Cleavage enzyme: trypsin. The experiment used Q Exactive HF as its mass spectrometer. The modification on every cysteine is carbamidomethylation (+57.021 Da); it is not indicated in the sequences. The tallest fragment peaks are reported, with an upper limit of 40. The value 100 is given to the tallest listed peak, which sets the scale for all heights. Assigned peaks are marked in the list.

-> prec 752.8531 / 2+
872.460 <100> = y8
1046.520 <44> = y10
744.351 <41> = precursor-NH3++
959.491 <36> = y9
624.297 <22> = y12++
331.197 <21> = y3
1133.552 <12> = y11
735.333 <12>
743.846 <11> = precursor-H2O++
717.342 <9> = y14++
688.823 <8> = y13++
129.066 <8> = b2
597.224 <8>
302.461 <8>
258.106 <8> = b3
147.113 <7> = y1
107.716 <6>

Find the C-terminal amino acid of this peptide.
K, lysine.

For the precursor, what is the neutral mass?
M = (m/z − 1.00728) × 2 = 1503.692 Da.

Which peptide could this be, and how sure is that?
{"AGENSSSPSNSRPSK": 0.99}

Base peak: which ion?
The signal at m/z 872.460 is annotated y8: the last 8 residues (PSNSRPSK), charge 1+.

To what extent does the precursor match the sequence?
Calc. m/z 752.8530, error +0.2 ppm.

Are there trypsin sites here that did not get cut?
Missed sites: 0.

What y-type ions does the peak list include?
y1, y3, y8, y9, y10, y11, y12, y13 and y14.